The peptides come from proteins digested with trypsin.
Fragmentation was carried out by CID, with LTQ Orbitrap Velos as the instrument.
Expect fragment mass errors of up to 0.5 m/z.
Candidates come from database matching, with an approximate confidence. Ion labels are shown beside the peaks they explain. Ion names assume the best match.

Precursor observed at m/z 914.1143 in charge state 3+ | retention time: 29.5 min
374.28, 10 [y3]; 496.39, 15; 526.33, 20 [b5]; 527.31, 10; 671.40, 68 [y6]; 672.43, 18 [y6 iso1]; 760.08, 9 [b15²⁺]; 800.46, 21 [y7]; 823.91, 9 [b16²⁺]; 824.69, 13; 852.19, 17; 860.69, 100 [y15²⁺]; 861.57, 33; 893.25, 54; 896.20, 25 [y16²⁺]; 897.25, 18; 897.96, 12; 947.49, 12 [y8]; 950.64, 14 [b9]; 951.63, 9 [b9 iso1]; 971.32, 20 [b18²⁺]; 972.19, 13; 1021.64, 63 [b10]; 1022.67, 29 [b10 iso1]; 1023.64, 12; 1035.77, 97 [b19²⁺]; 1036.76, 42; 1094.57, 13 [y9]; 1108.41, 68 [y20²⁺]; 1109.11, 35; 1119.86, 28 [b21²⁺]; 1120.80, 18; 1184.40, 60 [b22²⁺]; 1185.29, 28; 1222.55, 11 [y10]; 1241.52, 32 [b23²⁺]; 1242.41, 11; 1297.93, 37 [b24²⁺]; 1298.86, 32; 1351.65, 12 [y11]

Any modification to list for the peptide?
Yes - oxidation on M17 and oxidation on M18.

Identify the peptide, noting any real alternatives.
KVAQVPQQAAPAAEEQM[Oxidation]M[Oxidation]EPAENLK
Assignment confidence: 0.99

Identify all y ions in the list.
y3, y6, y7, y8, y9, y10, y11, y15, y16 and y20.

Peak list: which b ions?
b5, b9, b10, b15, b16, b18, b19, b21, b22, b23 and b24.

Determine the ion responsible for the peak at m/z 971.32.
At m/z 971.32: b18²⁺, corresponding to the first 18 residues (KVAQVPQQAAPAAEEQMM), charge 2+.

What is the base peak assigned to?
Ion: y15²⁺. m/z: 860.69. Corresponds to the last 15 residues (PAAEEQMMEPAENLK), charge 2+.